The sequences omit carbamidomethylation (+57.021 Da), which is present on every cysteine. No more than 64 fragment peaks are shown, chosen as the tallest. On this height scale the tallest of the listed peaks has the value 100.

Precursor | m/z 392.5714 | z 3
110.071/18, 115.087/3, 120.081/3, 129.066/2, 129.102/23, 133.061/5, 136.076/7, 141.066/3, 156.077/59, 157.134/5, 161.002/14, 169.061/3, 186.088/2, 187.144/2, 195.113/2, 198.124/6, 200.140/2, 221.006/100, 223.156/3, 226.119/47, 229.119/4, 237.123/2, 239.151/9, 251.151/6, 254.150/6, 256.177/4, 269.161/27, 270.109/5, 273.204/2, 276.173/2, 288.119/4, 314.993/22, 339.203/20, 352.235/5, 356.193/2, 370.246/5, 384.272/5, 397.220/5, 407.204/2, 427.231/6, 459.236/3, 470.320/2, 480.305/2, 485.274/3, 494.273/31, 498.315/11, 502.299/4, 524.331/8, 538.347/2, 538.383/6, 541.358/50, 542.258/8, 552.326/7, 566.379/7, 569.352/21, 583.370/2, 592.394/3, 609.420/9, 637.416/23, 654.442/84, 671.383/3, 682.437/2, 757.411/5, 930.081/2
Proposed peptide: VRKNALPQLH
Probability: 99%
Lower-ranked matches: n/a
Molecular formula: C52H90N18O13 | Monoisotopic mass: 1174.6935 Da | Intensity explained: 49% | Bonds covered: 8 of 9 | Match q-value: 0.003 | Protein match: NADH dehydrogenase [ubiquinone] 1 alpha subcomplex subunit 10, mitochondrial (nuo-4, Q21233) | Cleavage: one end was not made by the enzyme | Residues whose order the peaks leave open: V1-R2
What each peak is: 110.071 immonium H, 120.081 b2-NH3²⁺, 156.077 y1, 239.151 b2-NH3, 251.151 y2-H2O, 256.177 b2, 269.161 y2, 276.173 b5-H2O²⁺, 339.203 LPQ internal, 384.272 b3, 397.220 y3, 470.320 a4, 480.305 b4-H2O, 494.273 y4, 498.315 b4, 541.358 a5, 552.326 b5-NH3, 569.352 b5, 654.442 a6, 682.437 b6

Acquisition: Derived from Caenorhabditis elegans. Proteolytic enzyme: chymotrypsin.